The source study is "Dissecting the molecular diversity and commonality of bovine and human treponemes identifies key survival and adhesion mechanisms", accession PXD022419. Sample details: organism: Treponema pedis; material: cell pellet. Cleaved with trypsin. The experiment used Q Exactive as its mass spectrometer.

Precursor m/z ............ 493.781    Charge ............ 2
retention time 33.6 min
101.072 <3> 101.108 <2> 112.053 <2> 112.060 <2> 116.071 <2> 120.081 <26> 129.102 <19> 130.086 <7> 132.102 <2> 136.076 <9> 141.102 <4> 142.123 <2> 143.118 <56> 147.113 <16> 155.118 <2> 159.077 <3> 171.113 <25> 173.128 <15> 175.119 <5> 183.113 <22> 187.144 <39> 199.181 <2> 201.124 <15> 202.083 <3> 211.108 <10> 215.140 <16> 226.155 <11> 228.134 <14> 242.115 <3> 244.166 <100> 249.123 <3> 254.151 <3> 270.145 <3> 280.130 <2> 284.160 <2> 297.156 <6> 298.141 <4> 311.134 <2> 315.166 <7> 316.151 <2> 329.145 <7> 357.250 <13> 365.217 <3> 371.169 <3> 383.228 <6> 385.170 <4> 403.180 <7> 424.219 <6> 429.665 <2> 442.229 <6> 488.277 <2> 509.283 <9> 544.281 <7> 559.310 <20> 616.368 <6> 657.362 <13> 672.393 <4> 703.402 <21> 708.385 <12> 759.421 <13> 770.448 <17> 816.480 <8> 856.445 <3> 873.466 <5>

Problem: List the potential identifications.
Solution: {"LNSISDLPK": 0.99}

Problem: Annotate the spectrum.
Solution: 244.166 [y2], 559.310 [y5], 129.102 [y1-H2O], 147.113 [y1], 228.134 [b2], 357.250 [y3], 759.421 [y7], 226.155 [y2-H2O], 211.108 [b2-NH3], 403.180 [int. SISD], 315.166 [b3], 130.086 [y1-NH3], 297.156 [b3-H2O], 873.466 [y8], 672.393 [y6], 298.141 [b3-NH3], 856.445 [y8-NH3], 316.151 [int. ISD], 101.108 [K immonium]

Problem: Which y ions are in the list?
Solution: y1, y2, y3, y5, y6, y7 and y8.